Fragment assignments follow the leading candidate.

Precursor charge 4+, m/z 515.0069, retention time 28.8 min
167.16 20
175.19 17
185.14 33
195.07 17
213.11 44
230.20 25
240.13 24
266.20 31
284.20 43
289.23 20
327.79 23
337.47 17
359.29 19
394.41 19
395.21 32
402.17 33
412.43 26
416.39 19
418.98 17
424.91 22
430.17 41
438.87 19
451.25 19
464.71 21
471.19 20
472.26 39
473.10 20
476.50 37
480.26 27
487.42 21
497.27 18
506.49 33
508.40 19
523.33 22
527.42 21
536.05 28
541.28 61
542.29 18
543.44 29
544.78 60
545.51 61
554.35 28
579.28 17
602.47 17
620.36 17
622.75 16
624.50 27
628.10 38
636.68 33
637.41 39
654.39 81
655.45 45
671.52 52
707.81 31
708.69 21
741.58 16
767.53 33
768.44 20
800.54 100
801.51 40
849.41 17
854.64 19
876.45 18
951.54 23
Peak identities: {"284.20": "y2 +HK", "541.28": "y4 +EQ", "654.39": "y5 +L", "327.79": "y5 2+", "767.53": "y6 +L", "854.64": "y7 +S", "951.54": "y8 +P", "476.50": "y8 2+", "602.47": "b11 2+", "402.17": "b11 3+", "506.49": "b14 3+ +SLL", "266.20": "y2-H2O", "523.33": "y4-H2O", "240.13": "b2-H2O", "876.45": "b8-H2O", "230.20": "a2", "487.42": "b9-H2O 2+ or y13-H2O 3+", "542.29": "y4 13C", "655.45": "y5 13C", "768.44": "y6 13C"}
Candidate sequences:
1. EQGHKGQEPDPSLLEQHK, 0.99
Share of listed intensity explained: 33%
Bond coverage: 6 of 17
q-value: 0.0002
Protein: Pre-B-cell leukemia transcription factor-interacting protein 1 (Pbxip1, Q3TVI8)
Species: Mus musculus
Neutral mass: 2055.998 Da
Order not fixed by the main ion series: E1-D10, E15-Q16, H17-K18

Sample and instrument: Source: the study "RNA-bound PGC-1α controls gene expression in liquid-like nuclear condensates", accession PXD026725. This sample is of Mus musculus origin. The study asks how the C-terminal domain of the transcriptional coactivator PGC-1α binds RNA and assembles protein complexes in muscle cells. Recombinant His-tagged PGC-1α CTD was used to pull down interacting proteins from C2C12 myotube nuclear extracts, with or without RNase treatment, against no-bait controls; TMT proteomics was also performed. The peptides come from proteins digested with trypsin. Low-resolution MS/MS; allow 0.5 m/z on fragment masses.